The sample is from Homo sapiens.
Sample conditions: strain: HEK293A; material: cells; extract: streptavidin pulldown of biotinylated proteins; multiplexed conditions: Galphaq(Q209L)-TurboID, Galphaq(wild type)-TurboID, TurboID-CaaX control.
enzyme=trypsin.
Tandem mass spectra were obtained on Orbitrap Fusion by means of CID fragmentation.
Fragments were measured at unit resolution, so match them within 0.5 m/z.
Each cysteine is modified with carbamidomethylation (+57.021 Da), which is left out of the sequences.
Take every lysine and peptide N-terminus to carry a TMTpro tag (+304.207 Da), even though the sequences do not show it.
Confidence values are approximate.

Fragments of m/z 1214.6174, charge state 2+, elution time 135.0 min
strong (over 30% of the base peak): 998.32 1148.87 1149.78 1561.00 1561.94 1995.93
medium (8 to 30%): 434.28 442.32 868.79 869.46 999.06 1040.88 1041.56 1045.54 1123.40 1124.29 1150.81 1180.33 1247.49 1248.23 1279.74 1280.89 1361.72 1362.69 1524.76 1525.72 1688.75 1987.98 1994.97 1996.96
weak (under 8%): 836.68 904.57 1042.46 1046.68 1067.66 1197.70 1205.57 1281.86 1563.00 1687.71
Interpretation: EPPLYYGVCPVYEDVPAR 0.90
Modifications: only the fixed ones
Molecular formula: C106[13C]7H167N23[15N]2O32S
Calculated mass: 2427.2105 Da
Intensity explained: 31%
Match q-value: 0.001
Protein: Ankyrin repeat and LEM domain-containing protein 2 (ANKLE2, Q86XL3)
Protein positions: 195-212
Organism: Homo sapiens
Neutral mass: 2427.220 Da
Stretches of unproven order: P2-L4, G7-C9, P10-D14, V15-R18
Labelled peaks: y4 (442.32), y9 (1045.54), y12 (1361.72), y13 (1524.76), y14 (1687.71), y17 (1994.97), y17^2+ (998.32), b1 (434.28), b5 (904.57), b6 (1067.66), y9 13C (1046.68), y12 13C (1362.69), y13 13C (1525.72), y14 13C (1688.75)